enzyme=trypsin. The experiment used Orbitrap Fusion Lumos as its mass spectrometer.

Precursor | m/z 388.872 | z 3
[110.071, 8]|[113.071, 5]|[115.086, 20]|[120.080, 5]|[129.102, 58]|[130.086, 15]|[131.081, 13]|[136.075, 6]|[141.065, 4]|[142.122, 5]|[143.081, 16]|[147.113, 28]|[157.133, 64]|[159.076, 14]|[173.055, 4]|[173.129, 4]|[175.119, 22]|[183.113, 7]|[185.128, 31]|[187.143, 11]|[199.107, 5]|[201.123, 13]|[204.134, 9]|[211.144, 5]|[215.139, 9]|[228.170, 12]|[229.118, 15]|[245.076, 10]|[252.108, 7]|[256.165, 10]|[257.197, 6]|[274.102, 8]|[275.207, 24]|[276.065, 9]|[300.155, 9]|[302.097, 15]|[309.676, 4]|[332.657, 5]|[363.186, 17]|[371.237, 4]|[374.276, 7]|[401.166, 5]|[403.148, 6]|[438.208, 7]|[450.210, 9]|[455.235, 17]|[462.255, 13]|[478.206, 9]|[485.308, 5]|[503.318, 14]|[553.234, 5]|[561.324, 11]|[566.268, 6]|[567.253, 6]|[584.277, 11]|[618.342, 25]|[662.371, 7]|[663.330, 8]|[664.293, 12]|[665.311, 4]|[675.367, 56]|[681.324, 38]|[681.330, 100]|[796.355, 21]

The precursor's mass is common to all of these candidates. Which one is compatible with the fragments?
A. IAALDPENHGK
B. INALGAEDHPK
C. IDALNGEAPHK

A - IAALDPENHGK.

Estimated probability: 99%
Assignments: 147.11 [y1], 204.13 [y2], 455.24 [y4], 584.28 [y5], 681.33 [y6], 796.36 [y7], 185.13 [b2], 256.17 [b3], 129.10 [y1-H2O], 130.09 [y1-NH3], 438.21 [y4-NH3], 566.27 [y5-H2O], 567.25 [y5-NH3], 332.66 [y6-NH3²⁺], 157.13 [a2], 228.17 [a3], 300.16 [int ALD], 478.21 [int PENH], 110.07 [H immonium]